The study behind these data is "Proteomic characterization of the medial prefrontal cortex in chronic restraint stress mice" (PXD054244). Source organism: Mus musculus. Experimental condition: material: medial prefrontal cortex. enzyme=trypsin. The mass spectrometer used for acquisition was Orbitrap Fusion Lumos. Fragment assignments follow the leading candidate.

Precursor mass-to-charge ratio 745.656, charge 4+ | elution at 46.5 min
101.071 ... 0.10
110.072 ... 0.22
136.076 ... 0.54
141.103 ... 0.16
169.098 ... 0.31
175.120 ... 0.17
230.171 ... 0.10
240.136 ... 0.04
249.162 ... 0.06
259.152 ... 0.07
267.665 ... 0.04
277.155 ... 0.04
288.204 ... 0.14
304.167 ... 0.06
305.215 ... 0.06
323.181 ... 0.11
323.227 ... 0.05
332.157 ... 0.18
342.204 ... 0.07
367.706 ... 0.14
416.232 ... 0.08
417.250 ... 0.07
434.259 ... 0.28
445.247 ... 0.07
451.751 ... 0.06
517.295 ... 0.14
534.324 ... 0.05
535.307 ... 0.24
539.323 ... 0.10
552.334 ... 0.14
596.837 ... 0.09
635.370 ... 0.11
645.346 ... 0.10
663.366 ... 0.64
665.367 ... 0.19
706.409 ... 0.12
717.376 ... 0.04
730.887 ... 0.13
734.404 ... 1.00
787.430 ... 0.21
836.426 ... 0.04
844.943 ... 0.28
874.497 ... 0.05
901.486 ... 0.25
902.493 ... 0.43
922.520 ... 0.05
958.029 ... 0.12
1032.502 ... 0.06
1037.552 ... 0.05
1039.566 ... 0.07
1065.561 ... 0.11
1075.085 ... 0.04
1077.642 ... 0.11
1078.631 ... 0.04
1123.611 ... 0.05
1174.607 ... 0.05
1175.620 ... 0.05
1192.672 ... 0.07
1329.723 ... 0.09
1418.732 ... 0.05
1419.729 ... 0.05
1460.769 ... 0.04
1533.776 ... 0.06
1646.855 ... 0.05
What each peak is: Q immonium 101.07, H immonium 110.07, Y immonium 136.08, int AP-CO 141.10, int AP 169.10, y1 175.12, int APA 240.14, int YL-CO 249.16, int YL 277.16, y2 288.20, tag ion 305.22, int LID 342.20, y3 417.25, b1 434.26, int PAYL 445.25, b2-H2O 517.30, b2 535.31, y6++ 539.32, y7++ 596.84, a3 635.37, b3 663.37, y8++ 665.37, a4 706.41, b4-NH3 717.38, y9++ 730.89, b4 734.40, y10++ 787.43, y11-NH3++ 836.43, y11++ 844.94, a6 874.50, y12++ 901.49, b6 902.49, y13++ 958.03, y14++ 1039.57, b7 1065.56, y15++ 1075.09, y6 1077.64, y16++ 1123.61, y7 1192.67, y8 1329.72, y9 1460.77
Possible peptides:
1. (+304.21)-ETQAPAYLIDLMHDK(+304.21)NNEIR 99%
Modifications: a TMTpro tag on the N-terminus and a TMTpro tag on K15
Elemental formula: C118[13C]14H213N31[15N]4O40S
Theoretical neutral mass: 2978.5781 Da
Share of listed intensity explained: 81%
Backbone bonds with an ion: 17 of 19